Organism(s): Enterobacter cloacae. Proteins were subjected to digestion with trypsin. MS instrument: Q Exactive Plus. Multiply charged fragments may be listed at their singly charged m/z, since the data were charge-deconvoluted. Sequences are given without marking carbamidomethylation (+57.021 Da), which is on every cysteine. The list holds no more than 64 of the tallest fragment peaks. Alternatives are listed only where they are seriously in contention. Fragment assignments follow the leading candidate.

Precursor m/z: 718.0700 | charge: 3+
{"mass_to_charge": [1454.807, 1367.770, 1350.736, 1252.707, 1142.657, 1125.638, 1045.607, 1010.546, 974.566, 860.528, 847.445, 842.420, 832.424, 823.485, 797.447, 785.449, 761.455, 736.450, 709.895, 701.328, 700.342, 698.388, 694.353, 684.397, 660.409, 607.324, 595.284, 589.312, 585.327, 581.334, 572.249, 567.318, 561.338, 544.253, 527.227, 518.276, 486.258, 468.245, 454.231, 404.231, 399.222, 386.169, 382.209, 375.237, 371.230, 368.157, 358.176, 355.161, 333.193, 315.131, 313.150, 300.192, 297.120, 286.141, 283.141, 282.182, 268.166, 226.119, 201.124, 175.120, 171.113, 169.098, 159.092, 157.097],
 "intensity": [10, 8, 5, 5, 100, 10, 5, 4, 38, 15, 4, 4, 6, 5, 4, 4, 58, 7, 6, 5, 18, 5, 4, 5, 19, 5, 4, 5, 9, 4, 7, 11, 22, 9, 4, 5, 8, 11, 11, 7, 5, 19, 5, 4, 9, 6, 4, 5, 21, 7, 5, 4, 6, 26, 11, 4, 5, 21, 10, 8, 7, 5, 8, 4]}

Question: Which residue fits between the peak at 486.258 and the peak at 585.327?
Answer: A difference of 99.069 is observed; it matches valine (V), residue mass 99.068.

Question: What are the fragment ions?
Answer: internal PA at 169.098 | b2 at 171.113 | y1 at 175.120 | internal IS at 201.124 | internal PQ at 226.119 | internal ISV-H2O at 282.182 | internal PAN at 283.141 | b3 at 286.141 | internal ISV at 300.192 | internal SPQ at 313.150 | a4 at 371.230 | y3 at 375.237 | internal PANV at 382.209 | b4 at 399.222 | b5-H2O at 468.245 | b5 at 486.258 | y5 at 561.338 | b6-H2O at 567.318 | b6 at 585.327 | internal PQPANV at 607.324 | y6 at 660.409 | y7 at 761.455 | b8 at 785.449 | y8 at 860.528 | y9 at 974.566 | y10 at 1045.607 | y11-NH3 at 1125.638 | y11 at 1142.657 | y12-H2O at 1252.707 | y13-NH3 at 1350.736 | y13 at 1367.770 | y14 at 1454.807

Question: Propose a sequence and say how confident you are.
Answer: VADISVISPQPANVTVSVLSR
Estimated probability: 99%

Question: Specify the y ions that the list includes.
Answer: y1, y3, y5, y6, y7, y8, y9, y10, y11, y13 and y14.

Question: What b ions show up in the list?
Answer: b2, b3, b4, b5, b6 and b8.

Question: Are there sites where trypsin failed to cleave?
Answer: No.